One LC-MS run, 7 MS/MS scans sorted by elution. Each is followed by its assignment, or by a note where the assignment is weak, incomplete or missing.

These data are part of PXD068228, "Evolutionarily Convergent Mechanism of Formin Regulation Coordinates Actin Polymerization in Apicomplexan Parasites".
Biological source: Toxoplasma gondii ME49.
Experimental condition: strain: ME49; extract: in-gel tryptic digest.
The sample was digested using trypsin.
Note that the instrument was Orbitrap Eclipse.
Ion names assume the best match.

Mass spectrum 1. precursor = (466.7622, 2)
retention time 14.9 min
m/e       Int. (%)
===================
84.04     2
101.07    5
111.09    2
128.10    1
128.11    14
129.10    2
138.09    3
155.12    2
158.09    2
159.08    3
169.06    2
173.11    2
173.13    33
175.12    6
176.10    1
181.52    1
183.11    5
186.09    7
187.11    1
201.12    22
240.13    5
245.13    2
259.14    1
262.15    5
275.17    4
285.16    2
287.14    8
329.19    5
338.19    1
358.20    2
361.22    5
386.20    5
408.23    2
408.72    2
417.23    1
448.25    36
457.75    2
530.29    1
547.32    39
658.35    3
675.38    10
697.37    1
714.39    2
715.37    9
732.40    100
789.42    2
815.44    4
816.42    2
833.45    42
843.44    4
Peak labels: y(7) 732.40 | y(8) 833.45 | y(5) 547.32 | y(4) 448.25 | a(2) 173.13 | b(2) 201.12 | y(6) 675.38 | y(7)-17 715.37 | int(TGQ) 287.14 | int(GQ) 186.09 | y(1) 175.12 | Q immonium 101.07 | y(3) 361.22 | y(2) 262.15 | b(3)-18 240.13 | y(6)-18^2+ 329.19 | b(4) 386.20 | b(2)-18 183.11 | y(8)-18 815.44 | int(TG) 159.08 | y(6)-17 658.35 | y(2)-17 245.13 | y(7)-18 714.39 | y(8)-17 816.42 | int(GQV) 285.16 | Q-17 immonium 84.04 | y(8)-18^2+ 408.23 | prec-18^2+ 457.75 | y(8)-17^2+ 408.72 | y(1)-17 158.09 | y(8)^2+ 417.23 | int(VS) 187.11 | y(6)^2+ 338.19 | y(5)-17 530.29
Putative peptide: VTGQVSVSR
Est. probability: 99%
Theoretical neutral mass: 931.5087 Da; Matched intensity: 90%; Source protein: FUSE-binding protein 2 / KH-type splicing regulatory protein (FUBP2, A0A125YI48)

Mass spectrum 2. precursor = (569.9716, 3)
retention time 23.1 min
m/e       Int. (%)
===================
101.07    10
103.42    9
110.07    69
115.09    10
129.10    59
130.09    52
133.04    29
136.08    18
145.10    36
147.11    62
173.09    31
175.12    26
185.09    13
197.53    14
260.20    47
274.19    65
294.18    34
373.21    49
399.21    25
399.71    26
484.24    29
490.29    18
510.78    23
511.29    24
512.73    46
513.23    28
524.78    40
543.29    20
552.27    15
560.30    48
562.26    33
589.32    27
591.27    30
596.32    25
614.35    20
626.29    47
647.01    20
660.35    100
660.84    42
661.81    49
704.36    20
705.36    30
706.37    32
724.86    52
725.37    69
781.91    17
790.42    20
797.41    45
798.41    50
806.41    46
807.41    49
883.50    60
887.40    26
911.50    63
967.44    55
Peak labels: y(6) 660.35 | b(13)^2+ 13C 725.37 | H immonium 110.07 | b(8) 911.50 | y(1) 147.11 | a(8) 883.50 | y(1)-18 129.10 | y(1)-17 130.09 | b(13)^2+ 724.86 | b(7) 798.41 | b(10)^2+ 560.30 | y(2) 260.20 | y(7) 797.41 | b(9)^2+ 524.78 | y(5) 589.32 | b(7)^2+ 399.71 | y(7)^2+ 399.21 | y(14)^2+ 790.42 | b(4) 543.29 | y(14)-17^2+ 781.91
Putative peptide: KREEPSALHAAEELK
Est. probability: 99%
Theoretical neutral mass: 1706.8951 Da; Matched intensity: 48%; Source protein: AP2 domain transcription factor AP2X-4 (AP2X4, S8GEQ8)

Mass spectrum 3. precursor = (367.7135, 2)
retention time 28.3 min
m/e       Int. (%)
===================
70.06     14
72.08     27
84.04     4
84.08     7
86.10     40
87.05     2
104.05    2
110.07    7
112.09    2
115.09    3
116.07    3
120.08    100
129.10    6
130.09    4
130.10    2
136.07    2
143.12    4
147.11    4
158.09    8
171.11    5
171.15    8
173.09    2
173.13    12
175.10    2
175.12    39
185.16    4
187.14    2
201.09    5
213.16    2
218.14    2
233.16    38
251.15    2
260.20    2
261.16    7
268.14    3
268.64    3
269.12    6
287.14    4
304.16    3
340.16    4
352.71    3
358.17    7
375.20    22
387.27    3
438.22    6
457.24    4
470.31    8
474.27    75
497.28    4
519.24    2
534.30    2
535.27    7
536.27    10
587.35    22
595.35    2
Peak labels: F immonium 120.08 | b(5) 474.27 | L/I immonium 86.10 | V immonium 72.08 | b(4) 375.20 | K-17 immonium 84.08 | y(3) 261.16 | y(1)-18 129.10 | int(LG) 171.11 | y(1)-17 130.09 | int(LG-28) 143.12 | y(1) 147.11
Putative peptide: GFLGVGGK
Est. probability: 50%

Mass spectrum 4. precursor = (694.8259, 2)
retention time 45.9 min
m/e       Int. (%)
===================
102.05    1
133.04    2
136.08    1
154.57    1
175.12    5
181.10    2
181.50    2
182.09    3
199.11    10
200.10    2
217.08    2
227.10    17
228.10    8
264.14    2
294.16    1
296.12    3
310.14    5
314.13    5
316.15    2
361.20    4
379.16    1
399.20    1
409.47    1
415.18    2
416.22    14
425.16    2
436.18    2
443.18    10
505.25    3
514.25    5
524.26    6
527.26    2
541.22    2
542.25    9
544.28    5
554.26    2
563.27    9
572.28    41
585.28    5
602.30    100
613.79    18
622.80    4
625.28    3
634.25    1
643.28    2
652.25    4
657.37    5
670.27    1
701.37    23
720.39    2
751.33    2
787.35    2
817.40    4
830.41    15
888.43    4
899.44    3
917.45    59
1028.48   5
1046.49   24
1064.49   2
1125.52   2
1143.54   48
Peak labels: y(5) 602.30 | y(8) 917.45 | y(10) 1143.54 | y(10)^2+ 572.28 | y(9) 1046.49 | y(6) 701.37 | y(11)-18^2+ 613.79 | int(PE) 227.10 | y(7) 830.41 | int(TP) 199.11 | int(PESE) 443.18 | int(PESEV) 542.25 | y(10)-18^2+ 563.27 | b(3)-18 228.10 | y(5)-17 585.28 | int(PES) 314.13 | y(9)-18 1028.48 | y(1) 175.12 | y(11)^2+ 622.80 | y(2) 361.20 | y(4) 505.25 | int(PES-18) 296.12 | y(8)-18 899.44 | int(ES) 217.08 | int(STPE) 415.18 | b(8) 787.35 | int(TP-18) 181.10 | int(SEV) 316.15 | b(6)-18 541.22 | E immonium 102.05 | b(7)-18 670.27
Putative peptide: GSTPESEVPGSWR
Est. probability: 99%
Theoretical neutral mass: 1387.6368 Da; Matched intensity: 83%; Source protein: Uncharacterized protein (TGME49_314080, A0A125YNQ9)

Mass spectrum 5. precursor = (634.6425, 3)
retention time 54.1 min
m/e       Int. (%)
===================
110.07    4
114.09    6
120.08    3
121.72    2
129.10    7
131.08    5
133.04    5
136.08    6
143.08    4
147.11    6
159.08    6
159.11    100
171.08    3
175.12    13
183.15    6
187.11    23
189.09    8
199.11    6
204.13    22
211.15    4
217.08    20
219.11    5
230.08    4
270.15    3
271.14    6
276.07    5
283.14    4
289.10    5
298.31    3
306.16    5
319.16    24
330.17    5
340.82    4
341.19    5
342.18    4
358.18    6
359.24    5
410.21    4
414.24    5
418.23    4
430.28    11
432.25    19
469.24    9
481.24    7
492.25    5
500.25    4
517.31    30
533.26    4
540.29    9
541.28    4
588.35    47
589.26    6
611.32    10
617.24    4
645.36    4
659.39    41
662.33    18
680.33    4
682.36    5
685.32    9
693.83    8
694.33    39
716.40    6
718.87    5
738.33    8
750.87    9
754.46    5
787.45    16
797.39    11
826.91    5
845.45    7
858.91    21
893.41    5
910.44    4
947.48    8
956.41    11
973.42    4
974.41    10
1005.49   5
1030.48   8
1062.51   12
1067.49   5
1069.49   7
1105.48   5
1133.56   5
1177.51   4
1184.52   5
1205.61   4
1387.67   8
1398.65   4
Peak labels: y(6) 588.35 | y(7) 659.39 | y(5) 517.31 | y(8) 787.45 | y(1) 175.12 | y(10) 1062.51 | y(4) 430.28 | int(PTAAQ) 469.24 | int(PTAAQA) 540.29 | y(14)-17^2+ 693.83 | y(9) 947.48 | b(6)-18 481.24 | int(QAAS) 358.18 | int(AAQ) 271.14 | b(2) 159.08 | int(PTAA) 341.19 | y(3) 359.24 | C(cam) immonium 133.04 | y(11) 1133.56 | a(2) 131.08 | b(8)-18 680.33 | b(5)-18 410.21 | int(AAQA) 342.18 | int(PTA) 270.15
Putative peptide: GTPTAAQAAADC(cam)QAASAALR
Est. probability: 99%
Theoretical neutral mass: 1900.9061 Da; Matched intensity: 31%; Source protein: Uncharacterized protein (TGME49_214880, S8GDJ8)

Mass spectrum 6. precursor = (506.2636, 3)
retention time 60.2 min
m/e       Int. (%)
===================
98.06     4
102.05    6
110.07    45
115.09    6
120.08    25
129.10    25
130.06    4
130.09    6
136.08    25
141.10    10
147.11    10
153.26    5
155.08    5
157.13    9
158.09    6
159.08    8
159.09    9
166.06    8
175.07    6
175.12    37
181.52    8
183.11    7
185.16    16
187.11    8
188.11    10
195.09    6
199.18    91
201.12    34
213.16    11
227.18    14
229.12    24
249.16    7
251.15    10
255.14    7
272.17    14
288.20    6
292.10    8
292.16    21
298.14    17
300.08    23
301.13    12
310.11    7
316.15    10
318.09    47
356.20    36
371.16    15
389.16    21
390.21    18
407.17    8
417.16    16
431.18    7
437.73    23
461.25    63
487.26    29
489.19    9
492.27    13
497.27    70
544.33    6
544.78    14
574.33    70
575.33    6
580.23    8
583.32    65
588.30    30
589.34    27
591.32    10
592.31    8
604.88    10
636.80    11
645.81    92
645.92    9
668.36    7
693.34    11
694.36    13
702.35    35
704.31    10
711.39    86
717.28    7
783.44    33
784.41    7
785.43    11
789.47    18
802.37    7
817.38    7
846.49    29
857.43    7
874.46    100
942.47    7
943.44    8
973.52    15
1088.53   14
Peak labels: y(7) 874.46 | y(11)^2+ 645.81 | a(2) 199.18 | y(6) 711.39 | y(5) 574.33 | y(4) 461.25 | int(DSD) 318.09 | H immonium 110.07 | y(1) 175.12 | y(6)^2+ 356.20 | y(12)^2+ 702.35 | int(LD-28) 201.12 | y(10)^2+ 588.30 | y(8)^2+ 487.26 | Y immonium 136.08 | int(LD) 229.12 | int(DSD-18) 300.08 | y(7)^2+ 437.73 | y(3) 390.21 | int(LDS-18) 298.14 | int(DSDV) 417.16 | y(8) 973.52 | b(2) 227.18 | y(9)^2+ 544.78 | y(6)-17 694.36 | int(YH) 301.13 | y(11)-18^2+ 636.80 | y(12)-18^2+ 693.34 | int(LDS) 316.15 | int(HL) 251.15 | int(AS) 159.08 | b(8) 943.44 | int(LDSD) 431.18 | y(7)-17 857.43 | y(1)-17 158.09
Putative peptide: LLDSDVYHLASQR
Est. probability: 99%
Theoretical neutral mass: 1515.7682 Da; Matched intensity: 60%; Source protein: Uncharacterized protein (TGME49_236560, S8EWA6)

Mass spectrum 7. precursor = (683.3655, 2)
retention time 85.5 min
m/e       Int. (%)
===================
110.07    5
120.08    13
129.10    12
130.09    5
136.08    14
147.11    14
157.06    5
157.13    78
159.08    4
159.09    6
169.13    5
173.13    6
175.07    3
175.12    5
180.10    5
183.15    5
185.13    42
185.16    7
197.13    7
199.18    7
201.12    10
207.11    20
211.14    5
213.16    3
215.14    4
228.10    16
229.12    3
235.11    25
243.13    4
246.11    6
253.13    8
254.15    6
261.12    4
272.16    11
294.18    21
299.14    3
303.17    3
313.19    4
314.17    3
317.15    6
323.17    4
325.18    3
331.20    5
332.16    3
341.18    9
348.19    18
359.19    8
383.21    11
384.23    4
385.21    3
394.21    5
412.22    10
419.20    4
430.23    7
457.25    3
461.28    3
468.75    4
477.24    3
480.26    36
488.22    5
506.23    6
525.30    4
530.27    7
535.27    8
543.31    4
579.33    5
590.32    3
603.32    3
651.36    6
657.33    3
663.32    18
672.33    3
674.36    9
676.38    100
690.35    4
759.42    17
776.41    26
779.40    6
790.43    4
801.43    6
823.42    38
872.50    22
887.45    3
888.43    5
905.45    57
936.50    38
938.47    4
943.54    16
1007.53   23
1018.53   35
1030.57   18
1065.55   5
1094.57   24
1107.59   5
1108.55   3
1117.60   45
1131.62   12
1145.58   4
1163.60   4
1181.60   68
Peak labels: y(5) 676.38 | a(2) 157.13 | y(10) 1181.60 | y(10)-64 1117.60 | b(2) 185.13 | y(6) 823.42 | y(7) 936.50 | y(3) 480.26 | y(9) 1094.57 | y(8) 1007.53 | y(7)-64 872.50 | y(2) 294.18 | y(9)-64 1030.57 | y(6)-64 759.42 | int(SSA-18) 228.10 | y(8)-64 943.54 | y(1) 147.11 | F immonium 120.08 | y(1)-18 129.10 | int(PVW) 383.21 | b(3) 272.16 | int(LS) 201.12 | y(6)^2+ 412.22 | prec-18^2+ 674.36 | b(4)-18 341.18 | b(4) 359.19 | int(PVWF) 530.27 | b(5) 430.23 | int(PV) 197.13 | W immonium 159.09 | b(3)-18 254.15 | int(SSA) 246.11 | int(LS-28) 173.13 | int(PV-28) 169.13 | y(1)-17 130.09 | y(4) 579.33 | int(SS-18) 157.06 | a(4) 331.20 | b(6)-18 525.30 | int(SALM(ox)) 419.20 | int(LM(ox)) 261.12 | y(7)^2+ 468.75 | y(10)-18 1163.60 | b(7) 690.35 | b(6) 543.31 | int(SA) 159.08 | int(ALM(ox)) 332.16 | int(SS) 175.07
Putative peptide: ALSSALM(ox)PVWFK
Est. probability: 99%
Theoretical neutral mass: 1364.7162 Da; Matched intensity: 66%; Source protein: Ubiquinol-cytochrome c reductase (TGME49_288750, A0A125YYJ5)